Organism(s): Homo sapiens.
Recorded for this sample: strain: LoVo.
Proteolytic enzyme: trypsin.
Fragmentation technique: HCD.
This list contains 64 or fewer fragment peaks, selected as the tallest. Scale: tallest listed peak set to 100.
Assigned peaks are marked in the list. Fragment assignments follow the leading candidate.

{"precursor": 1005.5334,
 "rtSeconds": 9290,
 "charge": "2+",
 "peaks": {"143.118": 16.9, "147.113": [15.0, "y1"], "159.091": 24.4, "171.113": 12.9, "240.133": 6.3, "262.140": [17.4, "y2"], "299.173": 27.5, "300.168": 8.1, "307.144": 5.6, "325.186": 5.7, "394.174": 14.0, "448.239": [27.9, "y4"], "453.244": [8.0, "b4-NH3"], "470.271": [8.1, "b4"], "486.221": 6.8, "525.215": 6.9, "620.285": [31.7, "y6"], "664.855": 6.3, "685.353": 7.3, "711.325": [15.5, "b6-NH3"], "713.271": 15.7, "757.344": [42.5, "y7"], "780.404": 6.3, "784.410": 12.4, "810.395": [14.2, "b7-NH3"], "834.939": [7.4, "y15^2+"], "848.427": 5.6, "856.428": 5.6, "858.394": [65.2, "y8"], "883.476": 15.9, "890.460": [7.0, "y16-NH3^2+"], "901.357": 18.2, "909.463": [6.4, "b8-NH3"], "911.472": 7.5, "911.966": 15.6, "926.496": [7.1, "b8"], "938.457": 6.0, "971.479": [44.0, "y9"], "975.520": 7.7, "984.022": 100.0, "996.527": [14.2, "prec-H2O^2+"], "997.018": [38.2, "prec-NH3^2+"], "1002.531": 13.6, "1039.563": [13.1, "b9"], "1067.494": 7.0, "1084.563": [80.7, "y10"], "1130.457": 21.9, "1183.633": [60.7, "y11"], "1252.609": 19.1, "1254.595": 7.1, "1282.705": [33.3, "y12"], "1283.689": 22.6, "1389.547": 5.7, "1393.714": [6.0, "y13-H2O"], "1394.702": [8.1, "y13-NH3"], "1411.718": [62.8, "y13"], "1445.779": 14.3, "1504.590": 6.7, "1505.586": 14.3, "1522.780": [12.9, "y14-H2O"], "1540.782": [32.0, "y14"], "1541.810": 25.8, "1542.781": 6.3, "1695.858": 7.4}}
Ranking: {"(+43.01)-GLQKEEVVLLTHGDSVDK": "strong, 90%", "GLQK(+43.01)EEVVLLTHGDSVDK": "very weak, 10%"}
Modifications: carbamylation on the N-terminus
Mass error: +4.6 ppm
Explained intensity: 56%
Measured neutral mass: 2009.052 Da
Residues whose order the peaks leave open: G1-Q3, G13-D14, S15-V16